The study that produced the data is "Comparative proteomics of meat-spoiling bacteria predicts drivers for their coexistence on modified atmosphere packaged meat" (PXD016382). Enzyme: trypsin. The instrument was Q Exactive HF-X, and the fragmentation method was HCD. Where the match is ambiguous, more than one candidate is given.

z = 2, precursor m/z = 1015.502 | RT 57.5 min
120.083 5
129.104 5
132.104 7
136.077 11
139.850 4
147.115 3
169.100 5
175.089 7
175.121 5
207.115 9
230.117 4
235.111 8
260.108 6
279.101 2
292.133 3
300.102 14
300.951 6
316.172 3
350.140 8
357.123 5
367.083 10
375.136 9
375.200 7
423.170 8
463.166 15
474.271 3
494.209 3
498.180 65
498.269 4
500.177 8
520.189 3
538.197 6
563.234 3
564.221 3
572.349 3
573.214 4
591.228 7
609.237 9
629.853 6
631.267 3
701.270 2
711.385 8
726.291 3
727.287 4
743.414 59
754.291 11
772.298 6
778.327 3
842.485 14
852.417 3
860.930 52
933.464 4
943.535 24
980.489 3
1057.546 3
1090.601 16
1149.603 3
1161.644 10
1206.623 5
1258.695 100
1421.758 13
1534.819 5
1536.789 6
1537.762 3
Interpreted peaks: immonium F (120.083), immonium Y (136.077), internal PA (169.100), y1 (175.121), a2 (207.115), b2 (235.111), internal GW[Oxidation] (260.108), internal DY (279.101), b3 (292.133), internal PAF (316.172), internal GW[Oxidation]D (375.136), y3 (375.200), internal YGW[Oxidation] (423.170), y4 (474.271), b4 (494.209), internal YGW[Oxidation]D (538.197), b5-H2O (591.228), b5 (609.237), y12^2 (629.853), y13^2 (711.385), y7 (743.414), b6-H2O (754.291), b6 (772.298), y8 (842.485), y15-H2O^2 (860.930), y9 (943.535), y10 (1090.601), y11 (1161.644), y12 (1258.695), y13 (1421.758), y14 (1536.789)
Assignment: AYGW[Oxidation]DYPAFTVPTAVAER
Confidence: probable, 90%
Formula: C95H132N22O28
Theoretical neutral mass: 2028.9581 Da
Intensity explained: 66%
Bonds covered: 13 of 17
Species: Carnobacterium maltaromaticum
Neutral mass: 2028.989 Da
Residues whose order the peaks leave open: A1-Y2, P12-A14, A16-E17